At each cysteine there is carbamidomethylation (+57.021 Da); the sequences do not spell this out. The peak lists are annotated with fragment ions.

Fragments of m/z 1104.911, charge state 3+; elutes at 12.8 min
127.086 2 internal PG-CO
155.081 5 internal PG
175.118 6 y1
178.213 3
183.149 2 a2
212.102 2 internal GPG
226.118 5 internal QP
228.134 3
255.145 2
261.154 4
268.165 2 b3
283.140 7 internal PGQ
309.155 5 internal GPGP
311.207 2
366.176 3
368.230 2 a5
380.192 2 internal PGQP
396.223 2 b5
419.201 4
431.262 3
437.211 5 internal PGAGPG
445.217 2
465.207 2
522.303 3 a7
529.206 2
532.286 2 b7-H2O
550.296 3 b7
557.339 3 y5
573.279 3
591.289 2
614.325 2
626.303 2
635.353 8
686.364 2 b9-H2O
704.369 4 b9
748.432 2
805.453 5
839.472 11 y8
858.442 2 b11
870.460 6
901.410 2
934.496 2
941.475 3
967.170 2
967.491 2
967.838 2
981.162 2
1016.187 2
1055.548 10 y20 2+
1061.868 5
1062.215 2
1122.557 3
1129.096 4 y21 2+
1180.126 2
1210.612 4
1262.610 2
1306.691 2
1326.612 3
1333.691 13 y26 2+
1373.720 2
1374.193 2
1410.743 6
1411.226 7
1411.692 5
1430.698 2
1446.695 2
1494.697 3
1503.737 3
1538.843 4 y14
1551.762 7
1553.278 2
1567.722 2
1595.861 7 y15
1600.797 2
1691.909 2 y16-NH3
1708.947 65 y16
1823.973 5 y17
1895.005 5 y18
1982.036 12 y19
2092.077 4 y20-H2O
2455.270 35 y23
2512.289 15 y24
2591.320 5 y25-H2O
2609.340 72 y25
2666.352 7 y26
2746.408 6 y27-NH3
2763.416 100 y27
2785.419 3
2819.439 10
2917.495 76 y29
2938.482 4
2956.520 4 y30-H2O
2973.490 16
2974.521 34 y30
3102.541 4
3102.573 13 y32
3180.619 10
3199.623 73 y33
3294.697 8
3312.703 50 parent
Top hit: IPGAGPGPGPGPTFQSADLGPTLMTRPGQPALTR
Conf.: 99%
Modified residues: none
Calculated mass: 3311.7085 Da
Matched intensity: 78%
Bonds covered: 21 of 33
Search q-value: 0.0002
Residues the ladder does not order: P6-G7, P12-T13, P21-R26, P27-Q29, P30-T33
Likely also present: GIGM(+15.99)GNIGPAGM(+15.99)GMEGIGFGINK, charge 2, m/z 1105.52; its peaks: b3 228.134, y2 261.154, y4 431.262, y6 635.353, y7 748.432, y8 805.453, y9 934.496, y11 1122.557, y13 1326.612, y15 1494.697

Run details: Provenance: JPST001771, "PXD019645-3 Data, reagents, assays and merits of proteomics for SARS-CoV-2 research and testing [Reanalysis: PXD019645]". The sample: material: cells. Digest: trypsin. Mass spectrometer: Orbitrap Fusion Lumos.